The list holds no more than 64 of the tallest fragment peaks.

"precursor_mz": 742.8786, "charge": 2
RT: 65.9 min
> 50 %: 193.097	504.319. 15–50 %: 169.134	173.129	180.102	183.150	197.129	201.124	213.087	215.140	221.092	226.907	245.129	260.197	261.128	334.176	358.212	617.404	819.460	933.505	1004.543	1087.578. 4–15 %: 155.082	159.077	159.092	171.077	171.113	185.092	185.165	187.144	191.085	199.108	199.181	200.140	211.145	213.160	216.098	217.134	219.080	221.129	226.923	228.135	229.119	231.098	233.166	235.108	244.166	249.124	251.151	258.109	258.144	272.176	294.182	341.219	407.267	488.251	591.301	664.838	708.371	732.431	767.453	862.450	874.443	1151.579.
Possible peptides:
1) GYLM(ox)ANSDLPFIK (prob. 0.99)
Mods: oxidation on M4
Formula: C68H105N15O20S
Calculated monoisotopic mass: 1483.7381 Da
Explained intensity: 42%
Backbone bonds with an ion: 10 of 12
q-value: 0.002
Assignments:
| m/z | ion |
|---|---|
| 193.097 | a2 |
| 221.092 | b2 |
| 260.197 | y2 |
| 334.176 | b3 |
| 358.212 | internal LPF |
| 407.267 | y3 |
| 488.251 | b5-CH4SO |
| 504.319 | y4 |
| 617.404 | y5 |
| 732.431 | y6 |
| 819.460 | y7 |
| 933.505 | y8 |
| 1004.543 | y9 |
| 1087.578 | y10-CH4SO |
| 1151.579 | y10 |

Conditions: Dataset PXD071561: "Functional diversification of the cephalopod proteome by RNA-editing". Organism: Doryteuthis pealeii. Multi-protease digestion; acetyl-lysine, ADP-ribosylation remnant (snake venom phosphodiesterase) and ubiquitin remnant enrichments with matching abundance runs; LC-MS/MS on an Orbitrap Exploris 480. Protease: trypsin. The peptide ions were fragmented by HCD; the mass spectrometer was Orbitrap Exploris 480.